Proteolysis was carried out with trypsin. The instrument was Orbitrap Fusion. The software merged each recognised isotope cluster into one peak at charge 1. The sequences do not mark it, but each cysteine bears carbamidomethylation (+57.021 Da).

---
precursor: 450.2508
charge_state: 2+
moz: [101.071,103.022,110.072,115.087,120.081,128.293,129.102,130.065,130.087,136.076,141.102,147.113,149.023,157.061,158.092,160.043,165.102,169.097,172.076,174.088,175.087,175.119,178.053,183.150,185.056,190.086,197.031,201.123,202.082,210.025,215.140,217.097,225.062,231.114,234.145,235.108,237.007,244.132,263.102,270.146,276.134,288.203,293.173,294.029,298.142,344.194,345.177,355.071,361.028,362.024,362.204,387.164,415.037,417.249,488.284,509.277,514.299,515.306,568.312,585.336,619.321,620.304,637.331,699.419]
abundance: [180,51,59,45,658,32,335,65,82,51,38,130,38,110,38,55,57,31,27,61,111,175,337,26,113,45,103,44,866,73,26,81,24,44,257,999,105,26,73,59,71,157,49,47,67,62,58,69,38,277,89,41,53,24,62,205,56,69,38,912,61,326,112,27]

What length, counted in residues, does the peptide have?
8 residues long.

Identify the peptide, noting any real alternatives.
SNIPAELR, probability 0.99

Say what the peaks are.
[(158.092, "y_1-17"), (174.088, "a_2"), (175.119, "y_1"), (185.056, "b_2-17"), (202.082, "b_2"), (288.203, "y_2"), (293.173, "y_5^2+"), (298.142, "b_3-17"), (417.249, "y_3"), (488.284, "y_4"), (568.312, "y_5-17"), (585.336, "y_5")]

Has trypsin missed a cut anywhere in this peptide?
Missed cleavages: none.